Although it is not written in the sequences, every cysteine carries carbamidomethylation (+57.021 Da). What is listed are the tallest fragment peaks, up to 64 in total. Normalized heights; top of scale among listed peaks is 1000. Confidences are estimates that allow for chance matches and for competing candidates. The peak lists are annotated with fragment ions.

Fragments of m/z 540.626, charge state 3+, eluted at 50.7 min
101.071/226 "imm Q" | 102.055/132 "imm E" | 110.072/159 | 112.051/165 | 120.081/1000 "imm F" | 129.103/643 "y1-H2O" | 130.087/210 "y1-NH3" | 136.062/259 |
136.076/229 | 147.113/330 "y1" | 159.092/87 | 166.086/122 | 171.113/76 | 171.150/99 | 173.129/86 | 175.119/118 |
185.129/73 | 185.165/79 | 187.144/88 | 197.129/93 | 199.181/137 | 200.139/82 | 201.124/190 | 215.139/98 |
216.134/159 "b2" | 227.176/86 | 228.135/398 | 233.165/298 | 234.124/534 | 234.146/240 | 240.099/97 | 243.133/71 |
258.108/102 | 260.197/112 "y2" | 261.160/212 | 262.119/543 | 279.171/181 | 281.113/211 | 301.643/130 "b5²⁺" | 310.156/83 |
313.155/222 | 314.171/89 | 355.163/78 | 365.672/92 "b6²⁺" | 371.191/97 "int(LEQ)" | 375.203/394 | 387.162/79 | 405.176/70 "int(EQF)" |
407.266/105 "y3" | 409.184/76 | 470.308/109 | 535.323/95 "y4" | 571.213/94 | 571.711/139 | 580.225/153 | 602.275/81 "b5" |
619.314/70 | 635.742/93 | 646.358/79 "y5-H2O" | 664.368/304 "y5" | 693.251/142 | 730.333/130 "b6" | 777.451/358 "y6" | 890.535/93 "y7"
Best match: SKEEQQLLEQFLK
Reliability: 0.99
Next best: none
Chemical formula: C72H118N18O24; Monoisotopic mass: 1618.8566 Da; Share of listed intensity explained: 39%; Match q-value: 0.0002; Protein: FACT complex subunit POB3 (POB3, Q04636); Residues: 454-466; Species: Saccharomyces cerevisiae; Cleavage: one end was not made by the enzyme; Residues whose order the peaks leave open: S1-K2, E3-Q5

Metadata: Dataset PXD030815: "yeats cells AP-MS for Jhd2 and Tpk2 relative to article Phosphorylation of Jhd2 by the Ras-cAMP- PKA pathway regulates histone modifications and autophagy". Species of origin: Saccharomyces cerevisiae. Conditions of this sample: material: affinity-purified protein complexes from cell lysate; medium: YPD rich medium; time: grown to OD600 1.0; extract: anti-FLAG or IgG bead affinity purification, on-bead trypsin digest. The protease here was trypsin. The spectra come from Q Exactive HF, and fragmentation was by HCD.